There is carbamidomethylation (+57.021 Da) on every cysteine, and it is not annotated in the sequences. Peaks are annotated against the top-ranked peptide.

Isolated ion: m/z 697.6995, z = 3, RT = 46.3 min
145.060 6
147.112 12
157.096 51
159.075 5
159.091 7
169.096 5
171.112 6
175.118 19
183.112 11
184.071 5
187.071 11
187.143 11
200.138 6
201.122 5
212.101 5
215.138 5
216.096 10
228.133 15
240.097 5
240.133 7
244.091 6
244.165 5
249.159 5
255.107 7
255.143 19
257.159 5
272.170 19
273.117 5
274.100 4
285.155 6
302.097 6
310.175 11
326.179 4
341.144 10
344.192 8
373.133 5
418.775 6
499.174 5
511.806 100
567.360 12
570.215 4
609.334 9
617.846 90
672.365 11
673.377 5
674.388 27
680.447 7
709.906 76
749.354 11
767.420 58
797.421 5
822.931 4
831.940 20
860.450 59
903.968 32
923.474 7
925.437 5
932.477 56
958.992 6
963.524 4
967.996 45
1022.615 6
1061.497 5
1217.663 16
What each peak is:
175.118	y(1) +R
272.170	y(2) +P
567.360	y(5) +PVV
680.447	y(6) +L
418.775	y(7)^2 +R
1022.615	y(9) +GE
511.806	y(9)^2
617.846	y(11)^2 +PD
674.388	y(12)^2 +L
709.906	y(13)^2 +A
767.420	y(14)^2 +D
831.940	y(15)^2 +E
860.450	y(16)^2 +G
903.968	y(17)^2 +S
932.477	y(18)^2 +G
967.996	y(19)^2 +A
157.096	b(2) +GV
228.133	b(3) +A
285.155	b(4) +G
958.992	b(20)^2
255.143	y(2)-17
1217.663	y(11)-17
609.334	y(11)-17^2
822.931	y(15)-18^2
923.474	y(18)-18^2
200.138	a(3)
257.159	a(4)
145.060	internal GS
159.075	internal GE-28
171.112	internal VA
187.071	internal GE
216.096	internal AGS
273.117	internal AGSG
274.100	internal SGE
302.097	internal GED
373.133	internal GEDA
Top hit: GVAGSGEDALPDGERLPVVPR
Probability correct: 0.99
Modifications: none
Elemental formula: C89H147N27O31
Precursor mass error: +0.5 ppm
Cleavages seen: 15 of 20
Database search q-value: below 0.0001
Protein match: Coatomer subunit beta' (COPbeta2, B7FZS9)
Residues: 329-349
Neutral mass: 2090.077 Da

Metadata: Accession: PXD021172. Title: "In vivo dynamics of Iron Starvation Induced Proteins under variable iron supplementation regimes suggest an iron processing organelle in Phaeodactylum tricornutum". Species: Phaeodactylum tricornutum. Recorded for this sample: material: cells. Proteins were proteolysed with trypsin. MS used: Q Exactive Plus.